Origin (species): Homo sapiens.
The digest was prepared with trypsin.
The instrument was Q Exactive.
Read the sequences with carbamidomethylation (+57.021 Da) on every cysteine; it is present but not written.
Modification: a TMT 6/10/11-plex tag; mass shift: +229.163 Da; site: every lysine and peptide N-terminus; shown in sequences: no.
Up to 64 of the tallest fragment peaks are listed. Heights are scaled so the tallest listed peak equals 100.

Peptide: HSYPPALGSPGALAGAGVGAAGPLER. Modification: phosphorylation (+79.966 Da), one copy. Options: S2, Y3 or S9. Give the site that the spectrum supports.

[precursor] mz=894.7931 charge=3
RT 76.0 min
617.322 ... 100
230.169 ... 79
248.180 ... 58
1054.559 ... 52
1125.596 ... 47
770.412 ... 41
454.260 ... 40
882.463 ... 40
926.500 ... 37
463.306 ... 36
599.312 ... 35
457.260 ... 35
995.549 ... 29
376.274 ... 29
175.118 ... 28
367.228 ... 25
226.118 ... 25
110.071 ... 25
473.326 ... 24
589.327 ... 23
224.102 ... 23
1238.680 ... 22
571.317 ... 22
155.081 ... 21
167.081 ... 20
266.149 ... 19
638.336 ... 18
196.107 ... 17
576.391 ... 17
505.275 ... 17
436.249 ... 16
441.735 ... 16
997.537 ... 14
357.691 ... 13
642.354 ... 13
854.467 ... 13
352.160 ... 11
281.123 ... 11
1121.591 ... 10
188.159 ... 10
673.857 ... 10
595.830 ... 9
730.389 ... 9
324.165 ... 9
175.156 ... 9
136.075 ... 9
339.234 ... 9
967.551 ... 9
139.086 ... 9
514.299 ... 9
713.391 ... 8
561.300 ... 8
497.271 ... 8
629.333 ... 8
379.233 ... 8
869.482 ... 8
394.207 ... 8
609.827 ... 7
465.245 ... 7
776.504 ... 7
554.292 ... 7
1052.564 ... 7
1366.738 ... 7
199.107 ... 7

Result: site S9, HSYPPALGS[+79.9663]PGALAGAGVGAAGPLER. ion(s): b3+ at 617.322, b6+ at 882.463 and b7+ at 995.549 | fits: S9 | does not fit: Y3. Judged by b2+ at 454.260, b3+ at 617.322 and b6+ at 882.463, the fit is to S9 and not to S2.

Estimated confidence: 99%
Identified fragments: 175.118 [y1+], 514.299 [y4+], 571.317 [y5+], 642.354 [y6+], 713.391 [y7+], 770.412 [y8+], 869.482 [y9+], 926.500 [y10+], 997.537 [y11+], 1054.559 [y12+], 1125.596 [y13+], 1238.680 [y14+], 1366.738 [y16+], 367.228 [b1+], 454.260 [b2+], 617.322 [b3+], 357.691 [b4++], 882.463 [b6+], 441.735 [b6++], 995.549 [b7+], 1052.564 [b8+], 497.271 [y4-NH3+], 554.292 [y5-NH3+], 436.249 [b2-H2O+], 599.312 [b3-H2O+], 1121.591 [b9-H3PO4+], 561.300 [b9-H3PO4++], 609.827 [b10-H3PO4++], 638.336 [b11-H3PO4++], 673.857 [b12-H3PO4++], 730.389 [b13-H3PO4++], 339.234 [a1+], 589.327 [a3+], 854.467 [a6+], 967.551 [a7+], 155.081 [int PG], 226.118 [int PGA], 266.149 [int PPA], 379.233 [int PPAL], 110.071 [immonium H], 136.075 [immonium Y], 230.169 [cleaved tag]